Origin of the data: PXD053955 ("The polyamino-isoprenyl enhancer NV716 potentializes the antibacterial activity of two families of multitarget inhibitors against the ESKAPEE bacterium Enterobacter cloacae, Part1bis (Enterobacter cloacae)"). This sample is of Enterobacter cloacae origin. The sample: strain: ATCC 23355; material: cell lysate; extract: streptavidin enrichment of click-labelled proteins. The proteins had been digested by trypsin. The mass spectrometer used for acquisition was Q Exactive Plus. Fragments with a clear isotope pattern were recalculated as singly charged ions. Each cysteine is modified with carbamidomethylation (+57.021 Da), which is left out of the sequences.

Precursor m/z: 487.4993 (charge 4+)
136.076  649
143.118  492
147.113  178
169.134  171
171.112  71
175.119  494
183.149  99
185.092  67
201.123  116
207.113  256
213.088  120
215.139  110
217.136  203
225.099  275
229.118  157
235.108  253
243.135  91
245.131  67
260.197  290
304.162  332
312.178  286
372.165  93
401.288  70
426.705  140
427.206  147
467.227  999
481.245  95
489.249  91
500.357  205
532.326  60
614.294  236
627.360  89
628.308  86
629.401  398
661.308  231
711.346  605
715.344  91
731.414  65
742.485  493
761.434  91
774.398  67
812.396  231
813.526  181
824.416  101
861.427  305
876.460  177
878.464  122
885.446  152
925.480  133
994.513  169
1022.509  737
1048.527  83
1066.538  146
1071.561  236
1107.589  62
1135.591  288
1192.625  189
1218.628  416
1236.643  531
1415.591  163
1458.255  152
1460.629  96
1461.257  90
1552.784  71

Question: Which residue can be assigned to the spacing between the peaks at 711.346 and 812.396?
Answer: For a gap of 101.050, the match is threonine (T), with residue mass 101.048.

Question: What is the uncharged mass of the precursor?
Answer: Using (m/z − 1.00728) × 4, the mass is 1945.968 Da.

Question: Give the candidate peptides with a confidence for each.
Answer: GISHFITEHITPFYER
ID confidence: 99%

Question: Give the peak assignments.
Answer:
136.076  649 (imm Y)
143.118  492 (a2)
147.113  178 (?)
169.134  171 (?)
171.112  71 (b2)
175.119  494 (y1)
183.149  99 (?)
185.092  67 (?)
201.123  116 (IS internal)
207.113  256 (?)
213.088  120 (?)
215.139  110 (IT internal)
217.136  203 (?)
225.099  275 (SH internal)
229.118  157 (?)
235.108  253 (?)
243.135  91 (?)
245.131  67 (PF internal)
260.197  290 (?)
304.162  332 (y2)
312.178  286 (?)
372.165  93 (SHF internal)
401.288  70 (?)
426.705  140 (?)
427.206  147 (?)
467.227  999 (y3)
481.245  95 (ITEH internal)
489.249  91 (?)
500.357  205 (?)
532.326  60 (?)
614.294  236 (y4)
627.360  89 (?)
628.308  86 (?)
629.401  398 (?)
661.308  231 (?)
711.346  605 (y5)
715.344  91 (?)
731.414  65 (?)
742.485  493 (?)
761.434  91 (?)
774.398  67 (?)
812.396  231 (y6)
813.526  181 (?)
824.416  101 (?)
861.427  305 (?)
876.460  177 (?)
878.464  122 (?)
885.446  152 (b8)
925.480  133 (y7)
994.513  169 (a9)
1022.509  737 (b9)
1048.527  83 (?)
1066.538  146 (?)
1071.561  236 (?)
1107.589  62 (a10)
1135.591  288 (b10)
1192.625  189 (?)
1218.628  416 (b11-H2O)
1236.643  531 (b11)
1415.591  163 (?)
1458.255  152 (?)
1460.629  96 (?)
1461.257  90 (?)
1552.784  71 (y12)

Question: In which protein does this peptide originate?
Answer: Enhanced serine sensitivity protein SseB (TUM16652_18270, A0ABD0BSS4), residues 228 to 243 (other genes whose proteins hold it: 8).

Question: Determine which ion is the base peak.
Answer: m/z: 467.227 | Ion: y3 | Description: the last 3 residues (YER), charge 1+